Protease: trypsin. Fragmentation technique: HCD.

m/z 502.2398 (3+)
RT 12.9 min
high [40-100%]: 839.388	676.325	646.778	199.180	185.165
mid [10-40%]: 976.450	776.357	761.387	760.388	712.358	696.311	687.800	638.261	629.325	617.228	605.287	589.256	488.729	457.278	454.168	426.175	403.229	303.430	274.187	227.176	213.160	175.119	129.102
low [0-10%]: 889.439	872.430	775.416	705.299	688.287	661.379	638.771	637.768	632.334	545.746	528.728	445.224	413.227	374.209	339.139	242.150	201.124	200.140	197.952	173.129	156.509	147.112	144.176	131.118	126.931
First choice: LVDSNHYASDEVR 99%
Mods: none | Intensity explained: 61% | Bond coverage: 10 of 12 | Residues the ladder does not order: D3-S4, S9-D10
Peaks accounted for: {"y_1": 175.119, "a_2": 185.165, "b_2": 213.160, "y_2": 274.187, "internal SNH": 339.139, "y_3": 403.229, "internal DSNH": 454.168, "y_8(2+)": 488.729, "y_9(2+)": 545.746, "y_5": 605.287, "y_11-H2O(2+)": 637.768, "y_11-NH3(2+)": 638.261, "y_11(2+)": 646.778, "y_6": 676.325, "y_12-NH3(2+)": 687.800, "y_12(2+)": 696.311, "y_7": 839.388, "y_8": 976.450}